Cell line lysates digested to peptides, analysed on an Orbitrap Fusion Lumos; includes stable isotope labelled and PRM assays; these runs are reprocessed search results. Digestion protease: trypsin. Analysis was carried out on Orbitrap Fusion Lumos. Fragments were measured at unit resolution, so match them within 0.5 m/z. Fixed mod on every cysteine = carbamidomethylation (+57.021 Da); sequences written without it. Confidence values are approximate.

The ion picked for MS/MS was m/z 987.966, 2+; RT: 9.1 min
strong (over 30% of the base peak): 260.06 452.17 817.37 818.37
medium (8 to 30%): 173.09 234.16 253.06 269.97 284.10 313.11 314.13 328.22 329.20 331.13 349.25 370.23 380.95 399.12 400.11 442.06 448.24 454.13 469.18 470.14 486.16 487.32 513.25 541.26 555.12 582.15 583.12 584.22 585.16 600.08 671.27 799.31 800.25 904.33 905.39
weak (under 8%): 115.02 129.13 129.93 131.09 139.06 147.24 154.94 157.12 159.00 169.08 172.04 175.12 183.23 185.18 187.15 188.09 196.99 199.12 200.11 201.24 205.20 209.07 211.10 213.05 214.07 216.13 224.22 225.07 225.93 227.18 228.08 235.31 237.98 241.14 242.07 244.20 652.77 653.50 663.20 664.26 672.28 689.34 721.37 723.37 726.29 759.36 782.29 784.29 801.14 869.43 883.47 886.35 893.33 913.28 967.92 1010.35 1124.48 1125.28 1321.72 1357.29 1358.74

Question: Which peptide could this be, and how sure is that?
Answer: SGDASSLPDAGLSPGSQVDSK
Estimated probability: 99%

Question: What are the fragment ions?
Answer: y1-H2O = 129.13 | y1 = 147.24 | y2-H2O = 216.13 | y2 = 234.16 | b3-H2O = 242.07 | b3 = 260.06 | b4-H2O = 313.11 | b4 = 331.13 | y3 = 349.25 | y4 = 448.24 | y6 = 663.20 | y8-H2O = 799.31 | y8 = 817.37 | b10-H2O = 883.47 | y9-H2O = 886.35 | y9 = 904.33